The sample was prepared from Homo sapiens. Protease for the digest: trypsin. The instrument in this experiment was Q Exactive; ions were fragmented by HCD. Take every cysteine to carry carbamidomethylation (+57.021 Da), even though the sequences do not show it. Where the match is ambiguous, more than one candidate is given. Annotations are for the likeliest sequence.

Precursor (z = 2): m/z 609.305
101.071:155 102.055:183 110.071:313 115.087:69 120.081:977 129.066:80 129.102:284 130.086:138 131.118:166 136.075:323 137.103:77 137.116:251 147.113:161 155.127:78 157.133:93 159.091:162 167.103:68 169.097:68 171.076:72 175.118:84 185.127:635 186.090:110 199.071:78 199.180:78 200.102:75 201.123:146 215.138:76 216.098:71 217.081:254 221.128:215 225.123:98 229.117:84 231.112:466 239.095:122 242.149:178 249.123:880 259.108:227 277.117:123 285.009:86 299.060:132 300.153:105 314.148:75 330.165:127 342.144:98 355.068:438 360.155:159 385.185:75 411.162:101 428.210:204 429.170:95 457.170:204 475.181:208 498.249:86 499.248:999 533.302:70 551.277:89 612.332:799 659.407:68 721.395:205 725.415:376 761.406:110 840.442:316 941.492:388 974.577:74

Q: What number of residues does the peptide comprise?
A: Residues: 10.

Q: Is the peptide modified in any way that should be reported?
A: Yes, the following: a heavy SILAC label on R10.

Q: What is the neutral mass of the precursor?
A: Using (m/z − 1.00728) × 2, the mass is 1216.595 Da.

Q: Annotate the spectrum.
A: 101.071 (Imm-Q), 102.055 (a1), 120.081 (Imm-F), 185.127 (y1), 199.071 (int(TD-H2O)), 200.102 (int(AQ)), 201.123 (int(DL-CO)), 217.081 (int(TD)), 229.117 (int(DL)), 249.123 (a2), 259.108 (b2-H2O), 277.117 (b2), 300.153 (y2), 330.165 (int(TDL)), 360.155 (b3-H2O), 428.210 (y3), 475.181 (b4-H2O), 499.248 (y4), 612.332 (y5), 725.415 (y6), 840.442 (y7), 941.492 (y8)

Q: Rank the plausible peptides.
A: EFTDLLAQDR(+10), probability 99%

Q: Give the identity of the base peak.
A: The ion y4 accounts for m/z 499.248: the last 4 residues (AQDR), charge 1+.